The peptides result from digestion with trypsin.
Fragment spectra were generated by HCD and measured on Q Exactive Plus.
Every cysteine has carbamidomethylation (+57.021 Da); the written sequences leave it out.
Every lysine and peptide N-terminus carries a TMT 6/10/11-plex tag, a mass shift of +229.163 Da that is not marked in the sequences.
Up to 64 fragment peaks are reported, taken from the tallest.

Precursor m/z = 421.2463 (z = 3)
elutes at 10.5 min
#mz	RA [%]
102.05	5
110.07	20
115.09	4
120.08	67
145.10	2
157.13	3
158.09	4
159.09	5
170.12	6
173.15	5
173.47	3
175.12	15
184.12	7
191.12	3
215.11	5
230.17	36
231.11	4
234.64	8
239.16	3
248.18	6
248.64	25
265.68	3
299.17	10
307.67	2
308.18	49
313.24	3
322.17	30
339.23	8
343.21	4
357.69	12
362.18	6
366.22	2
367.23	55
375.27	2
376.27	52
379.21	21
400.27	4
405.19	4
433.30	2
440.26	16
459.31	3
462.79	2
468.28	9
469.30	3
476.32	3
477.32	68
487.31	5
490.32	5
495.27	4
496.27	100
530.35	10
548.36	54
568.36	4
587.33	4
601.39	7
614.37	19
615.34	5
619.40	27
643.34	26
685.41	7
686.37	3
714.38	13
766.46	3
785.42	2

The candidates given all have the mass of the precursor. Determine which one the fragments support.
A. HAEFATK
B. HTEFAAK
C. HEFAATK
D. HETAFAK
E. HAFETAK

Answer: C (HEFAATK). Ion types: b and y; matched: 9 for A, 5 for B, 15 for C, 6 for D and 6 for E.

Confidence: firm
Identified fragments:
  102.05 imm E
  110.07 imm H
  120.08 imm F
  184.12 b1²⁺
  230.17 intact tag
  239.16 y2²⁺
  248.64 b2²⁺
  265.68 y3-H2O²⁺
  322.17 b3²⁺
  339.23 a1
  357.69 b4²⁺
  367.23 b1
  376.27 y1
  459.31 y2-H2O
  468.28 a2
  477.32 y2
  496.27 b2
  530.35 y3-H2O
  548.36 y3
  601.39 y4-H2O
  615.34 a3
  619.40 y4
  643.34 b3
  714.38 b4
  766.46 y5
  785.42 b5